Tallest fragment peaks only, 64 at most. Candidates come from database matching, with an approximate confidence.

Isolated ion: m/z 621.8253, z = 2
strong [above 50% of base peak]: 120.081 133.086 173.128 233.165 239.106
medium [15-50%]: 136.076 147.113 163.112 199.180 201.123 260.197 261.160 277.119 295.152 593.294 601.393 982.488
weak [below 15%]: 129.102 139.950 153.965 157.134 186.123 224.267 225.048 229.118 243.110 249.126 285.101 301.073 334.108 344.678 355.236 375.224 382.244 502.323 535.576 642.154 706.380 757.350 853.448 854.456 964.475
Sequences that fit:
#1 IFEFLSMDLK, probability 0.99
Modifications: none; Calculated monoisotopic mass: 1241.6366 Da; Bond coverage: 7 of 9; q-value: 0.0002; Organism: Homo sapiens; Cleavage: one end was not made by the enzyme
Peak identities:
  233.165 a2
  120.081 Imm-F
  261.160 b2
  260.197 y2
  147.113 y1
  593.294 y5
  982.488 y8
  334.108 int(SMD)
  706.380 y6
  853.448 y7
  964.475 y8-H2O
  375.224 y3
  129.102 y1-H2O

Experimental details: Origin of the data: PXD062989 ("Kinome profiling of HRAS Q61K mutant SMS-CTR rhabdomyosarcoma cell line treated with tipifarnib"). The sample was taken from Homo sapiens. The sample: strain: SMS-CTR; material: rhabdomyosarcoma cell line; genotype: HRAS Q61K mutant; extract: multiplexed kinase inhibitor bead enrichment. Peptides were generated by digestion with trypsin. The measurements used Q Exactive HF as the mass spectrometer and HCD for fragmentation.